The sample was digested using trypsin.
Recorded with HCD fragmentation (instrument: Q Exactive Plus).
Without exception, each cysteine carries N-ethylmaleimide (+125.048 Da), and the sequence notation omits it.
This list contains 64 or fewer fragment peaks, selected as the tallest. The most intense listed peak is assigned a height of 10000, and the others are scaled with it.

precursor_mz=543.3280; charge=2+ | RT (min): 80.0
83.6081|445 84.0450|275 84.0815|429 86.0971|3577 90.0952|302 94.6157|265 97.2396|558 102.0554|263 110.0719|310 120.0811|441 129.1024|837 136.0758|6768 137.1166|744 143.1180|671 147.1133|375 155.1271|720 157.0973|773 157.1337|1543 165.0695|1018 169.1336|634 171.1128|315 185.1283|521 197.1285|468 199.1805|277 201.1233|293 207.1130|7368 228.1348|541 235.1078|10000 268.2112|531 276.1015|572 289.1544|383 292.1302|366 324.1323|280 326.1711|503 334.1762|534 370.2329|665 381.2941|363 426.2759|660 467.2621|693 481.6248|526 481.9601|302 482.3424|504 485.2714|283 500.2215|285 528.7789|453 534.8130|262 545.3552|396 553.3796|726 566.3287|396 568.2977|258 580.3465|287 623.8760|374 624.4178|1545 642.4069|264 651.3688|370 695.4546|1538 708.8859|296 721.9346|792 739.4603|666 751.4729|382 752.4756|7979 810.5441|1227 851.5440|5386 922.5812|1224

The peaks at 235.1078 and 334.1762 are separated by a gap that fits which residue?
They sit 99.0684 apart, and that matches valine (V) (residue mass 99.0684).

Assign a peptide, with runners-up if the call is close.
#1 YAVGAAATILK(+8) (99%)

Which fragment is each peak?
86.0971 immonium L/I | 129.1024 internal VG-CO | 136.0758 immonium Y | 137.1166 y1-H2O | 143.1180 internal AV-CO | 155.1271 y1 | 157.0973 internal VG | 171.1128 internal AV | 207.1130 a2 | 228.1348 internal AVG | 235.1078 b2 | 268.2112 y2 | 334.1762 b3 | 381.2941 y3 | 426.2759 y9²⁺ | 482.3424 y4 | 534.8130 parent-NH3²⁺ | 553.3796 y5 | 624.4178 y6 | 695.4546 y7 | 752.4756 y8 | 851.5440 y9 | 922.5812 y10

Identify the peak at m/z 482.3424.
At m/z 482.3424 the ion is y4, which denotes the last 4 residues (TILK), charge 1+.

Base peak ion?
The signal at m/z 235.1078 corresponds to b2, namely the first 2 residues (YA), charge 1+.